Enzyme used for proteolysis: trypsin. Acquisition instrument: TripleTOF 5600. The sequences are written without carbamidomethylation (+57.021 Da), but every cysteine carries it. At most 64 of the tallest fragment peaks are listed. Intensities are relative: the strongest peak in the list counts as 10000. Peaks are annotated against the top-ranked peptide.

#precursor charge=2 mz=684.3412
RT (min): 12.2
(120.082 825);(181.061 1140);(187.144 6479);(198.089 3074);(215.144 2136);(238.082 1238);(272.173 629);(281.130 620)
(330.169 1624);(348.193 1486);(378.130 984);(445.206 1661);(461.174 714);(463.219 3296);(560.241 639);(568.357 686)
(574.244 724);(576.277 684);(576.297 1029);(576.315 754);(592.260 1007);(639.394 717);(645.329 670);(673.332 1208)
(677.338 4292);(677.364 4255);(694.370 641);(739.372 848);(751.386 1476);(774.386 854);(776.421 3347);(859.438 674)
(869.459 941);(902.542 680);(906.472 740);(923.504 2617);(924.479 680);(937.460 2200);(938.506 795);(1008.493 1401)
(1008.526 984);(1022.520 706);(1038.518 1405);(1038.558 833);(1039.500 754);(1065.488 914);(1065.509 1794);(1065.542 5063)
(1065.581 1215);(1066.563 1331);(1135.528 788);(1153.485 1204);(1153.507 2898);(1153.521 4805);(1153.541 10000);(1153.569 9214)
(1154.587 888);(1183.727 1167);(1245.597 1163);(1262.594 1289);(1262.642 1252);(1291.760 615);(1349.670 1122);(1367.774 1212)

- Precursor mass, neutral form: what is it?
  Take the m/z, subtract 1.00728, multiply what remains by 2, and you get 1366.668 Da.

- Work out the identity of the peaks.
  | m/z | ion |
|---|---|
| 348.193 | y3 +SNK |
| 463.219 | y4 +D |
| 576.297 | y5 +I |
| 677.338 | y6 +T |
| 776.421 | y7 +V |
| 923.504 | y8 +F |
| 1038.518 | y9 +D |
| 1153.541 | y10 +D |
| 215.144 | b2 +TI |
| 330.169 | b3 +D |
| 592.260 | b5 +DF |
| 445.206 | y4-H2O |
| 906.472 | y8-NH3 |
| 1135.528 | y10-H2O |
| 574.244 | b5-H2O |
| 673.332 | b6-H2O |
| 774.386 | b7-H2O |
| 187.144 | a2 |
| 378.130 | internal DDF |
| 120.082 | F immonium |

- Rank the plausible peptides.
  TIDDFVTIDSNK
Confidence: 0.99

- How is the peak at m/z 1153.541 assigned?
  That peak, m/z 1153.541, is y10: the last 10 residues (DDFVTIDSNK), charge 1+.

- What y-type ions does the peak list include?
  y3, y4, y5, y6, y7, y8, y9 and y10.